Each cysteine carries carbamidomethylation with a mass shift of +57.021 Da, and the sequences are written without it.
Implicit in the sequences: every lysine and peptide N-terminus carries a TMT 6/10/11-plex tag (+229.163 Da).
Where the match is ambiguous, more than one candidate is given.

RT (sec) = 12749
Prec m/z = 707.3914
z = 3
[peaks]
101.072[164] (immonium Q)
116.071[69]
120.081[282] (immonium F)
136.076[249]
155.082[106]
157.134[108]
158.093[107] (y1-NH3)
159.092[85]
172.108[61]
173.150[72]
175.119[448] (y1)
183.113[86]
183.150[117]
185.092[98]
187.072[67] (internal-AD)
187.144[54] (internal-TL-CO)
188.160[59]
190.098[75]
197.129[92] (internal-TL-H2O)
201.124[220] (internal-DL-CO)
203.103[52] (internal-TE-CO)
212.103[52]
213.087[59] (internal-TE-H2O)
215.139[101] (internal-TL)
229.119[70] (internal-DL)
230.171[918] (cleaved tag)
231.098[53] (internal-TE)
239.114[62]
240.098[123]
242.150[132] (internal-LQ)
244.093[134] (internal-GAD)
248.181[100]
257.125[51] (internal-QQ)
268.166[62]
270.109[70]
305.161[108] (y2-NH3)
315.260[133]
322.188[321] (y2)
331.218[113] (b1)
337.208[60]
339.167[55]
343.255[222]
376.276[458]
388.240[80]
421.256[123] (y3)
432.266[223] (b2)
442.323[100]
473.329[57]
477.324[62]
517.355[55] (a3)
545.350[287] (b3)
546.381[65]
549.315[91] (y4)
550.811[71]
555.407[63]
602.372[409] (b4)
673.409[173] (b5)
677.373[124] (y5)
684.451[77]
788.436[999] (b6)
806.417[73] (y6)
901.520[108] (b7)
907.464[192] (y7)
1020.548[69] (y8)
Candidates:
1. TTLGADLQALTEQQVFR | 99%
Modified residues: only the fixed ones; Precursor error: +2.2 ppm; Cleavages seen: 15 of 16; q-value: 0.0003; Stretches of unproven order: Q8-A9

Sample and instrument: This sample is of Emiliania huxleyi origin. Enzyme used for proteolysis: trypsin. The fragmentation method was HCD, and the measurements were made on Q Exactive HF.